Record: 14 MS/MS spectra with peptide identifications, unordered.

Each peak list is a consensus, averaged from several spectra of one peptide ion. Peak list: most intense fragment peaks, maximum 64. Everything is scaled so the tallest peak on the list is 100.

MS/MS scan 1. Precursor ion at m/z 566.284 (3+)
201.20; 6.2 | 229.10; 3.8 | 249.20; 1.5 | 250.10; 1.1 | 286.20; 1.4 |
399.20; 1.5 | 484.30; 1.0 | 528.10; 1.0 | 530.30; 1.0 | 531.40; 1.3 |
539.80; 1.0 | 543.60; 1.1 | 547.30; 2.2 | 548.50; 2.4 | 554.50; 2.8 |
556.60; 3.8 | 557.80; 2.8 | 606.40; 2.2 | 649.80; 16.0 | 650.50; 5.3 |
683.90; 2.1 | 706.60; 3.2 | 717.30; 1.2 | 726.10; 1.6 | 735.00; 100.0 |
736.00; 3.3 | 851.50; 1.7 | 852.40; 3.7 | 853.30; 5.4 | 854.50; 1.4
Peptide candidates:
  DIGLSDEEAIHEQLK, 0.90
Explained peaks: a2 = 201.20, b2 = 229.10, y10^2+ = 606.40, y11^2+ = 649.80, y12^2+ = 706.60, y13^2+ = 735.00

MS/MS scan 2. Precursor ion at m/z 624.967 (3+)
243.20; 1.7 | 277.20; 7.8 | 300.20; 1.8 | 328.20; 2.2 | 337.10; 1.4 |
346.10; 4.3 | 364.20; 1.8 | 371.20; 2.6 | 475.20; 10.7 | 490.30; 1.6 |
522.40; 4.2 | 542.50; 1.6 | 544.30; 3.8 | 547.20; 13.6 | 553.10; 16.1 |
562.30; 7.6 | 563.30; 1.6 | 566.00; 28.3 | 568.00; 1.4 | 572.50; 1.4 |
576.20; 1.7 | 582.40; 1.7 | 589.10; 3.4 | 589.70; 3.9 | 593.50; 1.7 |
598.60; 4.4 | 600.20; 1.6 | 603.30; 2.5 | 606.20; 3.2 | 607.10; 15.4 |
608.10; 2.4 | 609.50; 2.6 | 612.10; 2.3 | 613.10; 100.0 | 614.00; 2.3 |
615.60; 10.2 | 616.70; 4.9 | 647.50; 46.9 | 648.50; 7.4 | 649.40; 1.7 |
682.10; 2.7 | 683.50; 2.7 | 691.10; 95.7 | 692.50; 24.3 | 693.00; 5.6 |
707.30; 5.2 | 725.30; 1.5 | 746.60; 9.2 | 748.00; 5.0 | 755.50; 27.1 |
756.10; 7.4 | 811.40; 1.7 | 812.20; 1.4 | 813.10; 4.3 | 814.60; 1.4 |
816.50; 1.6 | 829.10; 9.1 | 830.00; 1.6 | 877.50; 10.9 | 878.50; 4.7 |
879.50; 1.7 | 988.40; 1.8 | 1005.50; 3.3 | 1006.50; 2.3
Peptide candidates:
  ESFESYSSASESPLKPK, 0.99
Explained peaks: b3-H2O = 346.10, b4-H2O = 475.20, y10^2+ = 522.40, y15-H2O^3+ = 547.20, y15^3+ = 553.10, b5-H2O = 562.30, b5-H2O isotope = 563.30, y11^2+ = 566.00, y12^2+ = 647.50, y13^2+ = 691.10, y14-H2O^2+ = 746.60, y14^2+ = 755.50, y15^2+ = 829.10

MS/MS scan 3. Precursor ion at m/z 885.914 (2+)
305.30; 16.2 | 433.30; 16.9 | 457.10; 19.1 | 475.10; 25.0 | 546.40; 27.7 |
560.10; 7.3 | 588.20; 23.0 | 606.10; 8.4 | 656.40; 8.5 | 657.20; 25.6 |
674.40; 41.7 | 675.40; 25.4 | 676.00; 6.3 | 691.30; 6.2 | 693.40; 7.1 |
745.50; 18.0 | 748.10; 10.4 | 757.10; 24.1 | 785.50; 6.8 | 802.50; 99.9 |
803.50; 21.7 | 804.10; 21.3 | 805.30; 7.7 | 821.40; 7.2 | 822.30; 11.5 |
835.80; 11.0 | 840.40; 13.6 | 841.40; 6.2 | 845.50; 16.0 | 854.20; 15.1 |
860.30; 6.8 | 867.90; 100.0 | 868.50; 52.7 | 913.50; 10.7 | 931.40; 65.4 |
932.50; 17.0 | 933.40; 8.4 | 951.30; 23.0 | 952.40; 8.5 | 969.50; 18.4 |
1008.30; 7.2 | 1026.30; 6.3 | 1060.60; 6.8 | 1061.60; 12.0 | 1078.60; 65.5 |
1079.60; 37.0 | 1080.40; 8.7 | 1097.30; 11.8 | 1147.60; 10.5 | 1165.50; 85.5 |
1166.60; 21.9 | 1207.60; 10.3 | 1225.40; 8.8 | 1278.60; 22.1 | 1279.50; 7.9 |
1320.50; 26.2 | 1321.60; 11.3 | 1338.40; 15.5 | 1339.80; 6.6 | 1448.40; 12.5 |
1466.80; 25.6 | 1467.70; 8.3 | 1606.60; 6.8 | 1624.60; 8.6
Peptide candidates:
  EESM[Oxidation]LSFEGAQLQGTK, 0.99
Explained peaks: y3 = 305.30, y4 = 433.30, b4-H2O = 475.10, y5 = 546.40, b5-H2O = 588.20, y6-H2O = 656.40, y6 = 674.40, b6 = 693.40, y7 = 745.50, y14-H2O^2+ = 748.10, y14^2+ = 757.10, y8-NH3 = 785.50, y8 = 802.50, y8 isotope = 803.50, y15^2+ = 821.40, b7-H2O = 822.30, b7 = 840.40, b7 isotope = 841.40, y9-H2O = 913.50, y9 = 931.40, y9 isotope = 932.50, b8 = 969.50, b9-H2O = 1008.30, y10-H2O = 1060.60, y10-NH3 = 1061.60, y10 = 1078.60, y10 isotope = 1079.60, y11-H2O = 1147.60, y11 = 1165.50, y11 isotope = 1166.60, b11-H2O = 1207.60, y12 = 1278.60, y12 isotope = 1279.50, b13 = 1466.80, b13 isotope = 1467.70

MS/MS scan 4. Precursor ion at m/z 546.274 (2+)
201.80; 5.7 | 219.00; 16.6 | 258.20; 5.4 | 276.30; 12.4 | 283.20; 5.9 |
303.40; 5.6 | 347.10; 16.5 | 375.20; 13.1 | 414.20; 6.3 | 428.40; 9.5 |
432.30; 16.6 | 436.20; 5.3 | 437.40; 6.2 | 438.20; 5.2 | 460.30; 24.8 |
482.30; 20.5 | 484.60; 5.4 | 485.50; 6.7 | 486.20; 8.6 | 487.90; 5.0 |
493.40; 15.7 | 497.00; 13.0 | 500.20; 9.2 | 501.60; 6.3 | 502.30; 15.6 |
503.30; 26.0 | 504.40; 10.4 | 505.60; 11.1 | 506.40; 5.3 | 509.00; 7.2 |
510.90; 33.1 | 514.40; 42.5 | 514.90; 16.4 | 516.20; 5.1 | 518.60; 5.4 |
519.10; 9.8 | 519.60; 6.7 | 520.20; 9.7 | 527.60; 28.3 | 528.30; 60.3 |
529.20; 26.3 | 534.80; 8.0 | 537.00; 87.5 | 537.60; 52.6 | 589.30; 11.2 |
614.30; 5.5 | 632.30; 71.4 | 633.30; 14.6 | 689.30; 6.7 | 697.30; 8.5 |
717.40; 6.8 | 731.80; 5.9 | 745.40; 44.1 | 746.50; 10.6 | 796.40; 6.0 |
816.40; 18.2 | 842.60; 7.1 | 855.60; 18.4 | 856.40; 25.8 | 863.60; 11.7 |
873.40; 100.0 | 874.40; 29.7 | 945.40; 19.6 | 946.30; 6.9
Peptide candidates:
  AM[Oxidation]QIEQVEK, 0.99
Explained peaks: b2 = 219.00, y2-H2O = 258.20, b3 = 347.10, y3 = 375.20, y7^2+ = 437.40, b4 = 460.30, y4-NH3 = 486.20, y4 = 503.30, y4 isotope = 504.40, y8^2+ = 510.90, precursor-H2O^2+ = 537.00, b5 = 589.30, y5-H2O = 614.30, y5 = 632.30, y5 isotope = 633.30, a6 = 689.30, b6 = 717.40, y6 = 745.40, y6 isotope = 746.50, b7 = 816.40, y7-NH3 = 856.40, y7 = 873.40, y7 isotope = 874.40, b8 = 945.40, b8 isotope = 946.30

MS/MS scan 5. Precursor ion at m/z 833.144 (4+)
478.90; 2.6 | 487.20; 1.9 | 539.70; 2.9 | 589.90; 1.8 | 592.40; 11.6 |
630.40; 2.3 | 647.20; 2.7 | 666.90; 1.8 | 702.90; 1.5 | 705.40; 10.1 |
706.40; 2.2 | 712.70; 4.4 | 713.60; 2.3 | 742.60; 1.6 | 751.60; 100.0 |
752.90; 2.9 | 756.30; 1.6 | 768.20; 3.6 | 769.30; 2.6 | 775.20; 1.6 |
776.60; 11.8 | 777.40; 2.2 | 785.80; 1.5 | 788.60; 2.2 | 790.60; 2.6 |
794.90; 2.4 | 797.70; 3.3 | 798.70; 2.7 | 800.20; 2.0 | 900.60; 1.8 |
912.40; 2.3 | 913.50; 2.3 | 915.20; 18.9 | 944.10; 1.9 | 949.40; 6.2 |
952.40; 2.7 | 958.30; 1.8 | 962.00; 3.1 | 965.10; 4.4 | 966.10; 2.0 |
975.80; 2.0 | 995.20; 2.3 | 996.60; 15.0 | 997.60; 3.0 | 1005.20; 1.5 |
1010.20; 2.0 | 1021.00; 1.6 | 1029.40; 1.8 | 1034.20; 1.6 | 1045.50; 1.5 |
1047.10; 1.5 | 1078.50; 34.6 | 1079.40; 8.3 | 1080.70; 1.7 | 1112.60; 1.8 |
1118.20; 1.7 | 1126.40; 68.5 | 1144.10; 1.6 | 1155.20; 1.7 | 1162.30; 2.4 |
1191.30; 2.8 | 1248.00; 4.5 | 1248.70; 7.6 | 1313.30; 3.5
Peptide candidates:
  HDIIILEDEPYYYLQMDAYEGKPEAADK, 0.99
Explained peaks: b9^2+ = 539.70, b5 = 592.40, y6 = 630.40, b6 = 705.40, b6 isotope = 706.40, y19^3+ or b12^2+ = 751.60, y14^2+ = 776.60, y16^2+ = 915.20, b8 = 949.40, y17^2+ = 996.60, b9 = 1078.50, b9 isotope = 1079.40, y19^2+ = 1126.40, y20^2+ = 1191.30, y21^2+ = 1248.70, y22^2+ = 1313.30

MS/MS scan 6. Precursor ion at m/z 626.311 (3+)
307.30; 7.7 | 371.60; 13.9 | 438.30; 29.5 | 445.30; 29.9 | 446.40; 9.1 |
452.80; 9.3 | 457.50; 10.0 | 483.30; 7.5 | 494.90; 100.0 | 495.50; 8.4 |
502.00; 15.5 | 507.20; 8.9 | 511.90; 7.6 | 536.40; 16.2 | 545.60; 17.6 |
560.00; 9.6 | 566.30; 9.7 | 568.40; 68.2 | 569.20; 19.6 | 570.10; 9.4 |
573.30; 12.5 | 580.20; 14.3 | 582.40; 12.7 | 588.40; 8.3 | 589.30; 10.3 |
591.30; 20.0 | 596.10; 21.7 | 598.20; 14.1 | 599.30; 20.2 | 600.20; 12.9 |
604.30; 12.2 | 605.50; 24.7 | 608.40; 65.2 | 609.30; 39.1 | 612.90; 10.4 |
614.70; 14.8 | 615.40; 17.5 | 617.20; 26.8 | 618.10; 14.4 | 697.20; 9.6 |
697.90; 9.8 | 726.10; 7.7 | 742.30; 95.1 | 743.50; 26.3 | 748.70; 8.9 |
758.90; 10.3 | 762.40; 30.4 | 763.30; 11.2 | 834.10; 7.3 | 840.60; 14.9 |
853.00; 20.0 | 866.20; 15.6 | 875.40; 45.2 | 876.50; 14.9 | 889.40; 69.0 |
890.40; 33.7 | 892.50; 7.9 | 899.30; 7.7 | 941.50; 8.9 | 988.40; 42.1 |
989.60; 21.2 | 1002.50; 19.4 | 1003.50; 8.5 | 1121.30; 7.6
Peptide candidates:
  C[Carbamidomethyl]FDPEIIIFPTSFYK, 0.90
Explained peaks: b7^2+ = 438.30, y7^2+ = 445.30, b8^2+ = 494.90, y8^2+ = 502.00, b9^2+ = 568.40, y6 = 742.30, b6 = 762.40, b6 isotope = 763.30, b14^2+ = 866.20, b7 = 875.40, b7 isotope = 876.50, y7 = 889.40, y7 isotope = 890.40, b8 = 988.40, b8 isotope = 989.60, y8 = 1002.50, y8 isotope = 1003.50

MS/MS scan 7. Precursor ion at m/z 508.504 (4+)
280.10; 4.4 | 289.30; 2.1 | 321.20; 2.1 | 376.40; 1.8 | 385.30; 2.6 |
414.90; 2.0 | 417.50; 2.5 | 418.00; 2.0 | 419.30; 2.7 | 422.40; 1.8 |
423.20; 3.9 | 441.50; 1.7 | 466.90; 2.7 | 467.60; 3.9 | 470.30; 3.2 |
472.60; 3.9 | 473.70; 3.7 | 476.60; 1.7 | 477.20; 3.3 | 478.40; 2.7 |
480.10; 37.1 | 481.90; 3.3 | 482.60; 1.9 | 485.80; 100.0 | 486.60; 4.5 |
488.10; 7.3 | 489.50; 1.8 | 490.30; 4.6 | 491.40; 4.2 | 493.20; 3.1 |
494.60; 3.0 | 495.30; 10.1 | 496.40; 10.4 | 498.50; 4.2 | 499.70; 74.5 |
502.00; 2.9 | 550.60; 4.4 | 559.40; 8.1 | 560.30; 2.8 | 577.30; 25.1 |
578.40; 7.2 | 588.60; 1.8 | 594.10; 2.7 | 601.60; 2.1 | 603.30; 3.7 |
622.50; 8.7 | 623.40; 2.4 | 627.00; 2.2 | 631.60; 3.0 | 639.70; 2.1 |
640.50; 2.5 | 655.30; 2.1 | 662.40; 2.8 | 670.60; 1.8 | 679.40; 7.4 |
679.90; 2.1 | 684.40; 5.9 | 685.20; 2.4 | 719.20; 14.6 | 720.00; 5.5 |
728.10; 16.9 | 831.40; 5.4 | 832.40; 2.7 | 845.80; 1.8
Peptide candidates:
  HPLASAPNGSFDIEEYKR, 0.99
Explained peaks: y12^3+ = 485.80, b6-H2O = 559.40, b6-H2O isotope = 560.30, b6 = 577.30, b6 isotope = 578.40, y10^2+ = 622.50, b14^2+ or y12-H2O^2+ = 719.20, y12^2+ = 728.10

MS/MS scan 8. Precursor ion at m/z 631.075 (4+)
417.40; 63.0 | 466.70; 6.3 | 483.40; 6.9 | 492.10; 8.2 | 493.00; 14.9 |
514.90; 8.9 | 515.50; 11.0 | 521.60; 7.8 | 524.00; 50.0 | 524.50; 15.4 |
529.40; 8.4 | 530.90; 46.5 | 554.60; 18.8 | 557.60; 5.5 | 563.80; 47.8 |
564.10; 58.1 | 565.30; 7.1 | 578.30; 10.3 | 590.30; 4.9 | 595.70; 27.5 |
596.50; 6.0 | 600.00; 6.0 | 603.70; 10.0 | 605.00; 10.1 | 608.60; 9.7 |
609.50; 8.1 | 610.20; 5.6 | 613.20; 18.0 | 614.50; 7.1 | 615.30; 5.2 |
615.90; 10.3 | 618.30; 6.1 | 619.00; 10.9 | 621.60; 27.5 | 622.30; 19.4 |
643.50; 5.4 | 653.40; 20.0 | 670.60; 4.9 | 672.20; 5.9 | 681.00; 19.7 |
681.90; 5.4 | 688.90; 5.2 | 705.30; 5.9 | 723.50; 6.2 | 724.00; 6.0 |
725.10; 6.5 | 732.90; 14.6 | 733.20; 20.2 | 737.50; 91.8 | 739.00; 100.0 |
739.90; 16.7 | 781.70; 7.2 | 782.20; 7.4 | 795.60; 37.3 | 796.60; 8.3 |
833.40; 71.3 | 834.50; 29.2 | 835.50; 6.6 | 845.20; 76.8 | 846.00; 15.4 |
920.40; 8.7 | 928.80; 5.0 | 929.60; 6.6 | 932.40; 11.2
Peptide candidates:
  C[Pyro-carbamidomethyl]ENAHVLLHPGQHIVPQQAVYK, 0.99
Explained peaks: y7^2+ = 417.40, b9^2+ = 529.40, b14^3+ = 530.90, b15^3+ = 563.80, y13^2+ = 733.20, b13^2+ = 739.00, b14^2+ = 795.60, y7 = 833.40, y7 isotope = 834.50, b15^2+ = 845.20, b8 = 920.40, y8 = 932.40

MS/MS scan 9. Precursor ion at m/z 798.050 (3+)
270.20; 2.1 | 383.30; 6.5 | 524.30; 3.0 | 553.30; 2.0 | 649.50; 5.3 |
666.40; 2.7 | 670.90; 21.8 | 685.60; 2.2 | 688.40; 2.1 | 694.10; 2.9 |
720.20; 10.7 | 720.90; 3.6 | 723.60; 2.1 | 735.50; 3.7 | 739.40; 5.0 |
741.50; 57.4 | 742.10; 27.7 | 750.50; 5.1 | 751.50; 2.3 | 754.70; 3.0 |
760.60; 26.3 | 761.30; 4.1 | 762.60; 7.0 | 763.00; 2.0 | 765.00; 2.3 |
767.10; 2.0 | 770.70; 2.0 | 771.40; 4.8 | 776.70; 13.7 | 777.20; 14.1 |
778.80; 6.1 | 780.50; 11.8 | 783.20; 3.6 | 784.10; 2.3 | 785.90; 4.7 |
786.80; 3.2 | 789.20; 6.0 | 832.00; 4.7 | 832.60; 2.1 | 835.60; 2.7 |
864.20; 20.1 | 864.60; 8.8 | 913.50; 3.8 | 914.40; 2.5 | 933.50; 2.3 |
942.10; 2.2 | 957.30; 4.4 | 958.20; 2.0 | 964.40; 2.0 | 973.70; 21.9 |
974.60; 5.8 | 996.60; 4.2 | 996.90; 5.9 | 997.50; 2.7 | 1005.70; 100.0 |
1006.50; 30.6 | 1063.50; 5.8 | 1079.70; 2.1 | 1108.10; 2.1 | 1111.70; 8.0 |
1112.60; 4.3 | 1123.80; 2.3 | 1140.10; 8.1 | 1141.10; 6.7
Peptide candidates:
  IGPDPSVGAVLC[Carbamidomethyl]GM[Oxidation]DM[Oxidation]HVTYLK, 0.99
Explained peaks: b4 = 383.30, y4 = 524.30, b7 = 666.40, y18^3+ = 670.90, y11^2+ = 694.10, b8 = 723.60, y20^3+ or y12-H2O^2+ = 741.50, y12^2+ = 750.50, y6 = 760.60, y14^2+ = 835.60, y15^2+ = 864.20, y16^2+ = 913.50, y18^2+ = 1005.70, y20^2+ = 1111.70, b21^2+ = 1123.80, y21^2+ = 1140.10

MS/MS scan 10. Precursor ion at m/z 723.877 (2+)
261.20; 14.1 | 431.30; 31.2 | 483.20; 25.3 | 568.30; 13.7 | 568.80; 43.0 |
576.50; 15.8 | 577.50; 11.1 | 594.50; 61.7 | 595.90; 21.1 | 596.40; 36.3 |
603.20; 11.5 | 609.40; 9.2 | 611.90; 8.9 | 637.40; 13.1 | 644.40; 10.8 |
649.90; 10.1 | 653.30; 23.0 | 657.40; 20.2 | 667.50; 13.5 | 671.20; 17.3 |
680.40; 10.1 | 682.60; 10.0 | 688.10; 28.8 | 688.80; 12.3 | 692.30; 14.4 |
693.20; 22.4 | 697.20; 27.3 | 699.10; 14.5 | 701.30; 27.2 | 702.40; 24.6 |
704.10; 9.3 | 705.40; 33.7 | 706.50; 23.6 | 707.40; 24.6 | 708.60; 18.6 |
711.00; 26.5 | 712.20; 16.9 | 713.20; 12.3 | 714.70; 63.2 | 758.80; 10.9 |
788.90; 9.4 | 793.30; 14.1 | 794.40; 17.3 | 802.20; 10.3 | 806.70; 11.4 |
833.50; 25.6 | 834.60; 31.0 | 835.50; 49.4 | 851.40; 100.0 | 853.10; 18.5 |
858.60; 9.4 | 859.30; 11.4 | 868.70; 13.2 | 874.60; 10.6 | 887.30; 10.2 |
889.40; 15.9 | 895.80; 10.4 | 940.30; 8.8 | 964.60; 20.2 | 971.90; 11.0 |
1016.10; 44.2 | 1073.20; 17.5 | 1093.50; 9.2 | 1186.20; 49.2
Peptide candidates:
  E[Glu->pyro-Glu]LEEIGSLYGLNK, 0.99
Explained peaks: y2 = 261.20, y4 = 431.30, b4 = 483.20, a5 = 568.30, y5 = 594.50, b5 = 596.40, y11^2+ = 611.90, b6 = 653.30, y6 = 707.40, precursor-H2O^2+ = 714.70, y7 = 794.40, b8-H2O = 835.50, y8 = 851.40, y9 = 964.60, y10 = 1093.50

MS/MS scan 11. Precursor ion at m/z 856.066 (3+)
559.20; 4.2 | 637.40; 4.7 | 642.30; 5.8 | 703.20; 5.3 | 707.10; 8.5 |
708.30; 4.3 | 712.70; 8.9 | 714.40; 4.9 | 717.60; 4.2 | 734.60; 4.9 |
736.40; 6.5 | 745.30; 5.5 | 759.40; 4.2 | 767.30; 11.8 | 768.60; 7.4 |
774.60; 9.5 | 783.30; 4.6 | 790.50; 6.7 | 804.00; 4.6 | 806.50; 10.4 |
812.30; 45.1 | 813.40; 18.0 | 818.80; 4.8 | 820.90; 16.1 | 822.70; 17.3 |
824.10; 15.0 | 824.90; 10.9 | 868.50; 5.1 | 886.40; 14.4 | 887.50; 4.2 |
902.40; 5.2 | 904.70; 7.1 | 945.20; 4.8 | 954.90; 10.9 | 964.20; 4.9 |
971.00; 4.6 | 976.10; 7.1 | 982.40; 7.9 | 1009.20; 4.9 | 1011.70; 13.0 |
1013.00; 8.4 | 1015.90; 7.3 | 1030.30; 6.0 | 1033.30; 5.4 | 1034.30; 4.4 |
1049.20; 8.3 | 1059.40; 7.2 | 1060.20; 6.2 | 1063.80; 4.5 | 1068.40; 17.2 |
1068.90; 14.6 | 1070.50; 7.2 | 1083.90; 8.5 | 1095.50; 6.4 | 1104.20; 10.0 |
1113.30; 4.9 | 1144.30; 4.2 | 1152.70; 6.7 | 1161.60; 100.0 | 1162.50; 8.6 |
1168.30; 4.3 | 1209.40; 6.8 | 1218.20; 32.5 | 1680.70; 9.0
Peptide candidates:
  EIEQFYNTHIEEM[Oxidation]PMNIADLI, 0.95
Explained peaks: b12^2+ = 767.30, y8-H2O = 868.50, y8 = 886.40, y8 isotope = 887.50, b15^2+ = 954.90, b16^2+ = 1011.70, b17^2+ = 1068.40, b18^2+ = 1104.20, b19^2+ = 1161.60, b20^2+ = 1218.20, b13 = 1680.70

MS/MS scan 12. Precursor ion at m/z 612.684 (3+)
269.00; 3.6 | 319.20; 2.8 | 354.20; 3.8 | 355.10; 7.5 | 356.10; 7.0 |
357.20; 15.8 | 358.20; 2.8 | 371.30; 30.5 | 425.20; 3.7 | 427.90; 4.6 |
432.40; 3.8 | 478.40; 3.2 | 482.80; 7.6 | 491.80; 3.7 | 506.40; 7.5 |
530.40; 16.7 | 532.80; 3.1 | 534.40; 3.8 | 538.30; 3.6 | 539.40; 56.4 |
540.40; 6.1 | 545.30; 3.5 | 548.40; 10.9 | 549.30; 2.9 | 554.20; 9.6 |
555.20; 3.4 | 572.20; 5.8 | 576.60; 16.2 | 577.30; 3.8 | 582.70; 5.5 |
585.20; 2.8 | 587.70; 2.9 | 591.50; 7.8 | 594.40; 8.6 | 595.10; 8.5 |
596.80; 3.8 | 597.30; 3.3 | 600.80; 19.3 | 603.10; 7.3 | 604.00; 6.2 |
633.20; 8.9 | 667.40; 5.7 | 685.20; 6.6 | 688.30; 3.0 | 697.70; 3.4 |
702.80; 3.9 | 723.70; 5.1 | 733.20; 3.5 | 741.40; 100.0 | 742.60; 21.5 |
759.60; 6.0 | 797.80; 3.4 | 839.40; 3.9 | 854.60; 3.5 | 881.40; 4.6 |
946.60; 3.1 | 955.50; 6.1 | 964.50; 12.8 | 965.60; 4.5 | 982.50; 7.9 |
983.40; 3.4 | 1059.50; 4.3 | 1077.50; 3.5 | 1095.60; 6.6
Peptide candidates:
  ELEAELPVTIPVIIDGK, 0.99
Explained peaks: y3 = 319.20, y7^2+ = 371.30, b4-H2O = 425.20, y8^2+ = 427.90, y9^2+ = 478.40, b10-H2O^2+ = 539.40, y5 = 545.30, b10^2+ = 548.40, b5-H2O = 554.20, b5-H2O isotope = 555.20, b5 = 572.20, y11^2+ = 576.60, y12^2+ = 633.20, b6 = 685.20, y7 = 741.40, y7 isotope = 742.60, y8 = 854.60, b8 = 881.40, y9 = 955.50, b9-H2O = 964.50, b9-H2O isotope = 965.60, b9 = 982.50, b9 isotope = 983.40, b10 = 1095.60

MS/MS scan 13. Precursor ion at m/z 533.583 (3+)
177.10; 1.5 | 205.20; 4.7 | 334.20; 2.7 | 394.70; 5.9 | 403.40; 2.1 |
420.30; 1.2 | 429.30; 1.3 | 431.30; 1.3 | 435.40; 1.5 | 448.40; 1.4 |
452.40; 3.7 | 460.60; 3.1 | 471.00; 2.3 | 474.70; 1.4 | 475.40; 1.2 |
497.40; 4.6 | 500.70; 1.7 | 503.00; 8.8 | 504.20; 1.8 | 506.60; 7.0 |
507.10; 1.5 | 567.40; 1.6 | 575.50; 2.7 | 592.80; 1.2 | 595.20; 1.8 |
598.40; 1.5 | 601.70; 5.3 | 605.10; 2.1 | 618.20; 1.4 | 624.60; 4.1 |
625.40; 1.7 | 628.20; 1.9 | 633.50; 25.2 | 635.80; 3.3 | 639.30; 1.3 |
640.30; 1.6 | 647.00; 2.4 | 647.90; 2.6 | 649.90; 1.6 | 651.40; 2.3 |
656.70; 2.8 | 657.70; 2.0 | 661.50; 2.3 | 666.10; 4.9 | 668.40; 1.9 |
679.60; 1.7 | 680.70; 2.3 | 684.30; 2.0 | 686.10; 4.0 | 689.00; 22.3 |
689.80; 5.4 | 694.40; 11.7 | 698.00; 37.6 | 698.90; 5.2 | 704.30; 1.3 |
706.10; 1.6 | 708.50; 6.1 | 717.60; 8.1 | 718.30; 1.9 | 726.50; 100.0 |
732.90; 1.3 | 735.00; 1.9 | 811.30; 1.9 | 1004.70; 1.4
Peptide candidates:
  FGENFTDHM[Oxidation]LIMK, 0.98
Explained peaks: b2 = 205.20, b3 = 334.20, y6^2+ = 394.70, y7^2+ = 452.40, y8^2+ = 503.00, b10^2+ = 605.10, y10^2+ = 633.50, y5 = 651.40, b11^2+ = 661.50, y11-H2O^2+ = 689.00, y11^2+ = 698.00, y12-H2O^2+ or b12-H2O^2+ = 717.60, y12^2+ = 726.50

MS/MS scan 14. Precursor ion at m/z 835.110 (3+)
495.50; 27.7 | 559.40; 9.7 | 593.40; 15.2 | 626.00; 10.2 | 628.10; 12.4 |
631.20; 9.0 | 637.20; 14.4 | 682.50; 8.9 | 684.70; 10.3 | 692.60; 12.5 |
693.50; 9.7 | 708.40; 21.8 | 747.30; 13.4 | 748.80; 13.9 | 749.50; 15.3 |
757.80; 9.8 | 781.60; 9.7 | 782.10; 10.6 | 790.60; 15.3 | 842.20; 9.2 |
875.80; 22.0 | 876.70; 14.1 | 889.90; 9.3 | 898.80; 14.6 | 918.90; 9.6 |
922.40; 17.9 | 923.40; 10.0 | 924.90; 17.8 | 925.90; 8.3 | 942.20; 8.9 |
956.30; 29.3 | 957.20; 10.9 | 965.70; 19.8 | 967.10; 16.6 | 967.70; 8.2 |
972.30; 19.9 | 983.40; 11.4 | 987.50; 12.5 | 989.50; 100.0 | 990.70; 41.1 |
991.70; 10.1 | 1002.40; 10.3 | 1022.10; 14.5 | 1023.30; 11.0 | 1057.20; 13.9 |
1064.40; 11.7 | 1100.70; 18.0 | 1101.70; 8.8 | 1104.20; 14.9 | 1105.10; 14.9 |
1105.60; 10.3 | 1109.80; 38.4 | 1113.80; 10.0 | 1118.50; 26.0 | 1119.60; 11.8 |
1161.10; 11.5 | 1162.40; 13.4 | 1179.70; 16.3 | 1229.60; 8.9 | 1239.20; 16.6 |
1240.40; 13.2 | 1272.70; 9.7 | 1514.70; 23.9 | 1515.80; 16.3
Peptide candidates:
  ATLPPLPYAYNALEPALSETIMK, 0.90
Explained peaks: y9^2+ = 495.50, b6 = 593.40, b12^2+ = 637.20, y6 = 708.40, b14^2+ = 757.80, y14^2+ = 790.60, b16^2+ = 842.20, b18^2+ = 942.20, y17^2+ = 956.30, y9 = 989.50, b20^2+ = 1057.20, y20^2+ = 1109.80, b21^2+ = 1113.80, y10 = 1118.50, y10 isotope = 1119.60, b12 = 1272.70, b14 = 1514.70, b14 isotope = 1515.80

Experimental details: The sample comes from Schizosaccharomyces pombe. Fragmented by CID. The fragment scans are low resolution (about ±0.5 m/z).